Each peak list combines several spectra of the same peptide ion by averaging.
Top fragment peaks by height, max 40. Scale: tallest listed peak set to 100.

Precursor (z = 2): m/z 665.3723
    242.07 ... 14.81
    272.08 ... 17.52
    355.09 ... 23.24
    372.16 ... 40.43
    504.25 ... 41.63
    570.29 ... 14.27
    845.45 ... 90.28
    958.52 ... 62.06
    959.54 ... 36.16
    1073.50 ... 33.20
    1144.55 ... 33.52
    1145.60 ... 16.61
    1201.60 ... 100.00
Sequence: KGADILVESLER [firm]
Modifications: none; Chemical formula: C57H100N16O20; Backbone bonds with an ion: 6 of 11; Species: Zea mays
Peaks accounted for:
b4-NH3+	355.09
b4+	372.16
y4+	504.25
a6+	570.29
y7+	845.45
y8+	958.52
y8+ isotope	959.54
y9+	1073.50
y10+	1144.55
y10+ isotope	1145.60
y11+	1201.60

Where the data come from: The material is from Zea mays. Frag. method: HCD. Fragment tolerance: 0.5 m/z.